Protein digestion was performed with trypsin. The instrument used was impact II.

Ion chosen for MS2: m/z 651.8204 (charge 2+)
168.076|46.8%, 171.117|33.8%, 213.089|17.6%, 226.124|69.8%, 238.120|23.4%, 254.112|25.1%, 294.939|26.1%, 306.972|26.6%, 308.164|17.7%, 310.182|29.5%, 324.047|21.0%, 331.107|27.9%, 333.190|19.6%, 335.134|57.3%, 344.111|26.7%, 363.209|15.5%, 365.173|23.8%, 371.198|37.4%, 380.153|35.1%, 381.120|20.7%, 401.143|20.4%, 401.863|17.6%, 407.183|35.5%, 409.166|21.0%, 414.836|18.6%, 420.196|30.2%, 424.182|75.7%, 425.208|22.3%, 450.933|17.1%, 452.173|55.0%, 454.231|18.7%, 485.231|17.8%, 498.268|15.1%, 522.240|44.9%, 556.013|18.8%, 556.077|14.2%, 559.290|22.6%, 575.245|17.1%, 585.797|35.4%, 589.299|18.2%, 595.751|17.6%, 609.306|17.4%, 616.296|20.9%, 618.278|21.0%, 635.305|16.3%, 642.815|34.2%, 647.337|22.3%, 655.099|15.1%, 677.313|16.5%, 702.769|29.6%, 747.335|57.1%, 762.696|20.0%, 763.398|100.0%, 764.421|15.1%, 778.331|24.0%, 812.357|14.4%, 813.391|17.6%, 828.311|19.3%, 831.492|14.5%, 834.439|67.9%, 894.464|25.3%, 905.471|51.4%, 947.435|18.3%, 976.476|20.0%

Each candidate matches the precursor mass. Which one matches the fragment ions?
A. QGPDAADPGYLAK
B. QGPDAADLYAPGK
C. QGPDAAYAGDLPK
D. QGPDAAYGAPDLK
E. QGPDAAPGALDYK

Candidate E. Ion types: b and y; matched: 4 for A, 4 for B, 4 for C, 4 for D and 6 for E.

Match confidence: near certain
Identified fragments:
310.182	y_2
425.208	y_3
763.398	y_7
834.439	y_8
905.471	y_9
559.290	y_11^2
168.076	b_2-18
380.153	b_4-18
452.173	b_5-17
522.240	b_6-18
747.335	b_9-18
642.815	precursor-18^2
454.231	int. PGALD